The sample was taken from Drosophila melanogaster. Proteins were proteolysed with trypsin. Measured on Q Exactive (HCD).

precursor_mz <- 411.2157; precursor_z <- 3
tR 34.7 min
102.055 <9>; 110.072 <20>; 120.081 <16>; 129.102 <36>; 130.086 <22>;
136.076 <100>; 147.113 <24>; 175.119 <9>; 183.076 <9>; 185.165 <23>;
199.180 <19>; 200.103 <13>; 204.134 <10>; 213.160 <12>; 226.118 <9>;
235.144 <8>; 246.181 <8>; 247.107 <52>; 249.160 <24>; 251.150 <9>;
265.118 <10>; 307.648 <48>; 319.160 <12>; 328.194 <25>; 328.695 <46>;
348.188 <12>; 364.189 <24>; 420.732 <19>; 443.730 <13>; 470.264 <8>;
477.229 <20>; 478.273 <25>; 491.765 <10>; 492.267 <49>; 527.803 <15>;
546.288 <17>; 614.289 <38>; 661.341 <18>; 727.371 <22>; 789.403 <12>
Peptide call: EYVLLHENSK
Reliability: 0.99
Protein match: RE68879p (Dmel\CG17168, Q9W5Q1)
Location: 388-397
Observed mass: 1230.625 Da
Stretches of unproven order: E1-Y2, N8-S9
Fragment annotation:
102.055 <9> = a1; 110.072 <20> = Imm-H; 120.081 <16> = none; 129.102 <36> = y1-H2O; 130.086 <22> = y1-NH3;
136.076 <100> = Imm-Y; 147.113 <24> = y1; 175.119 <9> = none; 183.076 <9> = none; 185.165 <23> = int. VL-CO;
199.180 <19> = none; 200.103 <13> = none; 204.134 <10> = none; 213.160 <12> = int. VL; 226.118 <9> = none;
235.144 <8> = none; 246.181 <8> = none; 247.107 <52> = none; 249.160 <24> = none; 251.150 <9> = int. LH;
265.118 <10> = a2; 307.648 <48> = y5++; 319.160 <12> = none; 328.194 <25> = none; 328.695 <46> = none;
348.188 <12> = y3; 364.189 <24> = y6++; 420.732 <19> = y7++; 443.730 <13> = none; 470.264 <8> = y8++;
477.229 <20> = y4; 478.273 <25> = none; 491.765 <10> = none; 492.267 <49> = none; 527.803 <15> = none;
546.288 <17> = none; 614.289 <38> = y5; 661.341 <18> = none; 727.371 <22> = y6; 789.403 <12> = none